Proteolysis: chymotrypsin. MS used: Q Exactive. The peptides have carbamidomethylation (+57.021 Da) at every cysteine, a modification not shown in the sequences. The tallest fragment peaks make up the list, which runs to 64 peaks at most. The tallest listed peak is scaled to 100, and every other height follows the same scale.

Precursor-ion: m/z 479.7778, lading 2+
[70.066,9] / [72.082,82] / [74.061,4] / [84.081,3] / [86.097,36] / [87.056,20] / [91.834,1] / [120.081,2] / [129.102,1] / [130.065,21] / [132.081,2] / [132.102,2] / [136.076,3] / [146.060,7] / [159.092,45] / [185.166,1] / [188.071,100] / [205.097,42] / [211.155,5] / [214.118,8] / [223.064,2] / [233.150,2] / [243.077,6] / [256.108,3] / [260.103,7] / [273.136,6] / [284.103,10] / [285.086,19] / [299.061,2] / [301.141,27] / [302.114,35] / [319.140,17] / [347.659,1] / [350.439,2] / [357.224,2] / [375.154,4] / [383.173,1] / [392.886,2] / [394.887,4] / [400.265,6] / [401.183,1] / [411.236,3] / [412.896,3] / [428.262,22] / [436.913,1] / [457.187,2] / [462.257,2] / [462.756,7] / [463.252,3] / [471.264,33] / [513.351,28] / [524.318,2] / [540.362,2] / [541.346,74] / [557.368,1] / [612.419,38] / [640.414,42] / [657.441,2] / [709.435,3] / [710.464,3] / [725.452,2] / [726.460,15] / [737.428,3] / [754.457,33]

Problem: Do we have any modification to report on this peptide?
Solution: Modifications to report: none.

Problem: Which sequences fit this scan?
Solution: RVTALVNW
Estimated probability: 0.99

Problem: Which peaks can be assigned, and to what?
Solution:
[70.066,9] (n/a) / [72.082,82] (imm V) / [74.061,4] (imm T) / [84.081,3] (n/a) / [86.097,36] (imm L/I) / [87.056,20] (imm N) / [91.834,1] (n/a) / [120.081,2] (n/a) / [129.102,1] (n/a) / [130.065,21] (n/a) / [132.081,2] (n/a) / [132.102,2] (n/a) / [136.076,3] (n/a) / [146.060,7] (n/a) / [159.092,45] (imm W) / [185.166,1] (n/a) / [188.071,100] (n/a) / [205.097,42] (y1) / [211.155,5] (n/a) / [214.118,8] (internal VN) / [223.064,2] (n/a) / [233.150,2] (n/a) / [243.077,6] (n/a) / [256.108,3] (n/a) / [260.103,7] (n/a) / [273.136,6] (n/a) / [284.103,10] (n/a) / [285.086,19] (n/a) / [299.061,2] (n/a) / [301.141,27] (n/a) / [302.114,35] (y2-NH3) / [319.140,17] (y2) / [347.659,1] (n/a) / [350.439,2] (n/a) / [357.224,2] (b3) / [375.154,4] (n/a) / [383.173,1] (n/a) / [392.886,2] (n/a) / [394.887,4] (n/a) / [400.265,6] (a4) / [401.183,1] (y3-NH3) / [411.236,3] (b4-NH3) / [412.896,3] (n/a) / [428.262,22] (b4) / [436.913,1] (n/a) / [457.187,2] (n/a) / [462.257,2] (n/a) / [462.756,7] (n/a) / [463.252,3] (n/a) / [471.264,33] (precursor-NH3++) / [513.351,28] (a5) / [524.318,2] (b5-NH3) / [540.362,2] (n/a) / [541.346,74] (b5) / [557.368,1] (n/a) / [612.419,38] (a6) / [640.414,42] (b6) / [657.441,2] (n/a) / [709.435,3] (n/a) / [710.464,3] (n/a) / [725.452,2] (n/a) / [726.460,15] (a7) / [737.428,3] (b7-NH3) / [754.457,33] (b7)

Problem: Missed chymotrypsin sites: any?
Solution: The missed-cleavage count is 1, with no cut after L5.

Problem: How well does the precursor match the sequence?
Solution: Since the calculated m/z is 479.7771, the error works out to +1.5 ppm.